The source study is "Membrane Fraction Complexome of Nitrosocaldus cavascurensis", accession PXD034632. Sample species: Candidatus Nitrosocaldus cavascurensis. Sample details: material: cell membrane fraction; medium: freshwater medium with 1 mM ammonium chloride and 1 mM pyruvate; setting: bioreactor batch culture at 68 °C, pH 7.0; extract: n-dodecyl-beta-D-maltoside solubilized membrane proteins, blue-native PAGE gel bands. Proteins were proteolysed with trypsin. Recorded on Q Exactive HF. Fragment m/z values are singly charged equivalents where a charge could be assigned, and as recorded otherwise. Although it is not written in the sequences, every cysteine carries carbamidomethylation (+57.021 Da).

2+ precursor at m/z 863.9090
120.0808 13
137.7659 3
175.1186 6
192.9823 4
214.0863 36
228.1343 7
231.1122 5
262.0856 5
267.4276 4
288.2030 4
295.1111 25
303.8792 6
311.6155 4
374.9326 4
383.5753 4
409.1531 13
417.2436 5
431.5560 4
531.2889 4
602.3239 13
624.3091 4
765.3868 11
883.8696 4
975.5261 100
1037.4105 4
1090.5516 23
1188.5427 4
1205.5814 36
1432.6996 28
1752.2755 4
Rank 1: FM[Oxidation]NLDDPLYANELR
P(correct): 99%
Mods: oxidation on M2 | Theoretical neutral mass: 1725.8032 Da | Intensity explained: 78% | Source protein: Putative subtilase family protein (NCAV_0189, A0A2K5AP55) | Location: 1041-1054 | Neutral mass: 1725.803 Da | Order not fixed by the main ion series: F1-M2, P7-L8
Annotated peaks: y1 = 175.1186; y2 = 288.2030; y3 = 417.2436; y4 = 531.2889; y5 = 602.3239; y6 = 765.3868; y8 = 975.5261; y9 = 1090.5516; y10 = 1205.5814; y12 = 1432.6996; b2 = 295.1111; b3 = 409.1531; y10-NH3 = 1188.5427; b2-CH4SO = 231.1122; internal NL = 228.1343; internal M[Oxidation]N = 262.0856; imm F = 120.0808